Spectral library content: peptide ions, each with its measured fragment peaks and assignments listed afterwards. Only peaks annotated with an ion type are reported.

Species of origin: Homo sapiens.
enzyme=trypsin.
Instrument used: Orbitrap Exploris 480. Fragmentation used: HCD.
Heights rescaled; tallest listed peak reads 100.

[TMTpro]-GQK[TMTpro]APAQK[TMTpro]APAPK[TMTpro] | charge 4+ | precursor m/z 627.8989
(305.215,34) "tag ion"|(362.237,9) "b1"|(451.320,23) "y1"|(461.802,12) "b3 2+"
(490.294,6) "b2"|(497.321,10) "b4 2+"|(548.373,100) "y2"|(574.698,5) "b8 3+"
(581.365,5) "b6 2+"|(598.380,4) "b9 3+"|(619.411,10) "y3"|(645.397,5) "b7 2+"
(654.410,4) "b11 3+"|(716.463,50) "y4"|(729.459,6) "internal-QK[TMTpro]AP"|(787.500,13) "y5"
(800.495,12) "internal-PAQK[TMTpro]A"|(922.597,6) "b3"|(993.633,11) "b4"
Estimated confidence: almost certain